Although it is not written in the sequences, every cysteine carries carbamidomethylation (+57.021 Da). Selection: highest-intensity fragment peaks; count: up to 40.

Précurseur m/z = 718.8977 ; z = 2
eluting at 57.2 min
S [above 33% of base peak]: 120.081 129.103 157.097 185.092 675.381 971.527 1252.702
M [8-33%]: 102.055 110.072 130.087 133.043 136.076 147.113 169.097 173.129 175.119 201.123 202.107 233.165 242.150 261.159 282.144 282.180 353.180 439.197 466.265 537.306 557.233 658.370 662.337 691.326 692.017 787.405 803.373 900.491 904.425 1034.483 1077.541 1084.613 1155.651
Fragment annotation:
- y(1) +R, 175.119
- y(5), 658.370
- y(6) +E, 787.405
- y(7) +L, 900.491
- y(8) +A, 971.527
- y(9) +L, 1084.613
- y(10) +A, 1155.651
- y(11) +P, 1252.702
- y(12)++ +P, 675.381
- b(2) +SP, 185.092
- b(3) +P, 282.144
- b(4) +A, 353.180
- b(5) +L, 466.265
- b(6) +A, 537.306
- a(2), 157.097
- PA internal, 169.097
- QI internal, 242.150
- PAL internal, 282.180
- immonium E, 102.055
Shortlist:
#1 SPPALALEQQINR - 99%
Modified residues: none | Elemental formula: C62H105N19O20 | Calculated mass: 1435.7783 Da | Precursor mass error: +1.8 ppm | Cleavages seen: 9 of 12 | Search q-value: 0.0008 | From protein: Photosystem I reaction center subunit III (psaF, D1J7A8) | Position in protein: 92-104 | Species: Ectocarpus siliculosus | Cleavage: one end was not made by the enzyme | Order not shown by the fragments: Q9-N12

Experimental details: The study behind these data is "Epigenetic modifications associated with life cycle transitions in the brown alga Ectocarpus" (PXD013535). Organism of origin: Ectocarpus siliculosus. Enzyme: trypsin. MS/MS on Q Exactive HF-X, fragmentation by HCD.